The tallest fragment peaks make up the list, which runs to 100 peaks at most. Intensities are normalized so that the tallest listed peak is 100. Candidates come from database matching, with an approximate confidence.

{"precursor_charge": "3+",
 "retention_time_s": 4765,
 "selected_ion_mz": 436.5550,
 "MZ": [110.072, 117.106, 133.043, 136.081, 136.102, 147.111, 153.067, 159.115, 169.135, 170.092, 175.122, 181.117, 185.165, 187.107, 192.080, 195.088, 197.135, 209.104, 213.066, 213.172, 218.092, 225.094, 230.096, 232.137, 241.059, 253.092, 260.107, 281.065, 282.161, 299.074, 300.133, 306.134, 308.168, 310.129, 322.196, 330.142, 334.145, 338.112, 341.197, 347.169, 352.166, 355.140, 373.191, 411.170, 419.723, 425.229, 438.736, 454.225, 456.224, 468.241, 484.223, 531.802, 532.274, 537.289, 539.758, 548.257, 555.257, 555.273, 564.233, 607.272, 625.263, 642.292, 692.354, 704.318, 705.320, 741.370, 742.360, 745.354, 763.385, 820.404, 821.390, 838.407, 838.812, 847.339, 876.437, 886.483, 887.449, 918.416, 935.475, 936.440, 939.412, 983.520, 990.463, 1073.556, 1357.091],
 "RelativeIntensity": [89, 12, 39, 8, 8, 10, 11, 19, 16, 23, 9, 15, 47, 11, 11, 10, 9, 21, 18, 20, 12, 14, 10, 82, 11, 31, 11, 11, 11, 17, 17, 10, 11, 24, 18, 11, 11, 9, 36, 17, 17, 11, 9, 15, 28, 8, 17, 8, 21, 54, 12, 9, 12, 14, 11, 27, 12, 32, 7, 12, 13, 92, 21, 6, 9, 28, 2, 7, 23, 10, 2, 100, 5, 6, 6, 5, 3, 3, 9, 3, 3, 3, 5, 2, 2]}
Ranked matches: {"LVC(cam)PPVSAHDGR": "99%"}
Modifications: carbamidomethylation on C3 | Molecular formula: C55H90N18O17S | Precursor error: -1.6 ppm | Backbone bonds with an ion: 10 of 11 | Order taken from the database: L1-V2
Interpreted peaks:
175.12,y1
232.14,y2
347.17,y3
484.22,y4
555.26,y5
642.29,y6
741.37,y7
838.41,y8
935.48,y9
468.24,y9 2+
548.26,y10 2+
373.19,b3
330.14,y3-NH3
625.26,y6-NH3
820.40,y8-H2O
821.39,y8-NH3
185.17,a2
159.12,internal VS-CO
187.11,internal VS
209.10,internal AH
253.09,internal HD
260.11,internal VC(cam)
110.07,immonium H
133.04,immonium C(cam)

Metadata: The study asks how abscisic acid signalling through protein phosphorylation changes during after-ripening, when barley seed dormancy is lost. Phosphoproteomes of embryos from barley grains were compared. Sample conditions: organism: Hordeum vulgare; material: seed embryo; extract: phosphopeptide enrichment (HAMMOC). enzyme=trypsin. MS/MS acquired on TripleTOF 5600.